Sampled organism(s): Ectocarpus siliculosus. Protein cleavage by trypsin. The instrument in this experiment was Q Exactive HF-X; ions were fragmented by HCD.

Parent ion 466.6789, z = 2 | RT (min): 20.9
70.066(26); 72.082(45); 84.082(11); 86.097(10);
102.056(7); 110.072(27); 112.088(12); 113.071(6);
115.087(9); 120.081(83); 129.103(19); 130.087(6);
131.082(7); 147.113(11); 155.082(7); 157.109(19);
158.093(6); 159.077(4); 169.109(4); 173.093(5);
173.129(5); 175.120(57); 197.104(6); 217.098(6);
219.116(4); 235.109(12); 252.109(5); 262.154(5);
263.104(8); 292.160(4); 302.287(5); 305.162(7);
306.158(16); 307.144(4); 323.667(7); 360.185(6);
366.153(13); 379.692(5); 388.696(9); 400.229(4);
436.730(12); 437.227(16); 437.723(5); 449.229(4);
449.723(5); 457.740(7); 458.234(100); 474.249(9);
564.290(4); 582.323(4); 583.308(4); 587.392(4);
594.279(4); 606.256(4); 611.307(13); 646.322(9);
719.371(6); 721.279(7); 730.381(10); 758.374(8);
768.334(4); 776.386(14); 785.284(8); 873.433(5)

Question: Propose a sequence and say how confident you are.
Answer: FDDM[+15.9949]TC[+57.0215]K
Probability correct: 0.95

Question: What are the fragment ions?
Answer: 147.11 y(1) +K; 307.14 y(2) +C[+57.0215]; 785.28 y(6); 263.10 b(2) +FD; 129.10 y(1)-18; 130.09 y(1)-17; 606.26 y(5)-64; 721.28 y(6)-64; 235.11 a(2); 84.08 K-17 immonium; 120.08 F immonium
Likely interfering peptide: RGPYHFR, charge 2, m/z 466.75; its peaks: 175.12 y(1); 474.25 b(4); 611.31 b(5); 758.37 b(6); 776.39 y(6)